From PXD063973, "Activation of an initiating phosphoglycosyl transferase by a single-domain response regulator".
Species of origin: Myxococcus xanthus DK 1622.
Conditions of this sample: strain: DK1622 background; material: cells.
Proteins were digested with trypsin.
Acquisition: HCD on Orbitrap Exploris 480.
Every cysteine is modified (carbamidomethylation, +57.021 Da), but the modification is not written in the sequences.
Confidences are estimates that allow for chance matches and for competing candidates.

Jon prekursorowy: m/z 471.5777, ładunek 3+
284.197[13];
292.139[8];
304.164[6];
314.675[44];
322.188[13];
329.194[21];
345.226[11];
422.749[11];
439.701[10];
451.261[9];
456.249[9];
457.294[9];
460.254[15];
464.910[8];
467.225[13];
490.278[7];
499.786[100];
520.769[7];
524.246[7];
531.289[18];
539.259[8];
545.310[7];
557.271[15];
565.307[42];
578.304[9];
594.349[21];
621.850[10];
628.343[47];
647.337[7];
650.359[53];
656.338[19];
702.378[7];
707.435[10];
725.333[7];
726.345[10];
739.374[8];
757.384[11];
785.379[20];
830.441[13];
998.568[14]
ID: EGRDVVEPADVAR
Certainty: 99%
Chemical formula: C58H97N19O22
Theoretical neutral mass: 1411.7056 Da
Share of listed intensity explained: 32%
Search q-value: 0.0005
Taxon: Myxococcus xanthus
Measured neutral mass: 1411.711 Da
Peak identities:
284.197[13] <none>;
292.139[8] <none>;
304.164[6] <none>;
314.675[44] <y6++>;
322.188[13] <none>;
329.194[21] <none>;
345.226[11] <y3>;
422.749[11] <none>;
439.701[10] <none>;
451.261[9] <none>;
456.249[9] <none>;
457.294[9] <none>;
460.254[15] <y4>;
464.910[8] <none>;
467.225[13] <none>;
490.278[7] <none>;
499.786[100] <none>;
520.769[7] <none>;
524.246[7] <none>;
531.289[18] <y5>;
539.259[8] <b5-H2O>;
545.310[7] <none>;
557.271[15] <b5>;
565.307[42] <none>;
578.304[9] <none>;
594.349[21] <none>;
621.850[10] <none>;
628.343[47] <y6>;
647.337[7] <none>;
650.359[53] <none>;
656.338[19] <b6>;
702.378[7] <none>;
707.435[10] <none>;
725.333[7] <none>;
726.345[10] <none>;
739.374[8] <y7-H2O>;
757.384[11] <y7>;
785.379[20] <b7>;
830.441[13] <none>;
998.568[14] <none>
Likely also present: IGIMPGHIHKPGR [z=3] - b3 284.197, y3 329.194, y5 594.349, y6 707.435, y9 998.568